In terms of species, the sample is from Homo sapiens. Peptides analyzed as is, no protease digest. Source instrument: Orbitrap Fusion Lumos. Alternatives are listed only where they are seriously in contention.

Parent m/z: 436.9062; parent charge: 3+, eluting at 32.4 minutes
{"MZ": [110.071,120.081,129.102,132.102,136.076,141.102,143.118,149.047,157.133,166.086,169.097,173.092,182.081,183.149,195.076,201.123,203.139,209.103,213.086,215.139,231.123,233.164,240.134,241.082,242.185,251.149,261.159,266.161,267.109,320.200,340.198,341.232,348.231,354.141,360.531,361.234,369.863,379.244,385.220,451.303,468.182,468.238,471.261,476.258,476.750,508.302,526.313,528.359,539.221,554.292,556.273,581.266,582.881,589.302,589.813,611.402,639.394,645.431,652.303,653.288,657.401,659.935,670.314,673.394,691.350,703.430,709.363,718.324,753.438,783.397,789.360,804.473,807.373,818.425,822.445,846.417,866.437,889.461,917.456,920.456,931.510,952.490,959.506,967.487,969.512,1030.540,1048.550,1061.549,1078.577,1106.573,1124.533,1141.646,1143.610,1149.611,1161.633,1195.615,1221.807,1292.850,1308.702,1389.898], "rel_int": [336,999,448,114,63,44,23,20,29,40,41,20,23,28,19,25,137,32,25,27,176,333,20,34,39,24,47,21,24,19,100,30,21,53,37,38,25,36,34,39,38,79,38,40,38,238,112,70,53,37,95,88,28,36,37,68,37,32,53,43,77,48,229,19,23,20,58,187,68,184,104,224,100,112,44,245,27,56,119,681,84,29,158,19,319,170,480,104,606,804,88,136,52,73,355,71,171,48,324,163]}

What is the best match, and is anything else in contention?
FLKHLNSEHAL
Certainty: confident, 99%
Alternatives: nothing close

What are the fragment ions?
- F immonium, 120.08
- b_9+, 1106.57
- y_8+, 920.46
- a_9+, 1078.58
- y_9+, 1048.55
- y_10+, 1161.63
- H immonium, 110.07
- a_2+, 233.16
- parent+, 1308.70
- b_8+, 969.51
- b_4-H2O+, 508.30
- y_6+, 670.31
- y_7+, 783.40
- y_9-H2O+, 1030.54
- y_2+, 203.14
- y_1+, 132.10
- b_4+, 526.31
- y_3+, 340.20
- y_5+, 556.27
- b_6+, 753.44
- a_5+, 611.40
- y_6-H2O+, 652.30
- internal SEH, 354.14
- b_2+, 261.16
- y_6-NH3+, 653.29
- b_8-H2O++, 476.26
- internal LK, 242.19
- internal NSEH, 468.18
- b_8-NH3++, 476.75
- b_5+, 639.39
- internal LKH, 379.24
- b_10++, 589.30
- internal HA, 209.10
- b_8-NH3+, 952.49
- internal EH, 267.11
- internal HL, 251.15
- internal KH, 266.16
- b_5++, 320.20

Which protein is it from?
Forkhead box protein P1 (FOXP1, Q9H334), residues 323 to 333.

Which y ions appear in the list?
y1, y2, y3, y5, y6, y7, y8, y9 and y10.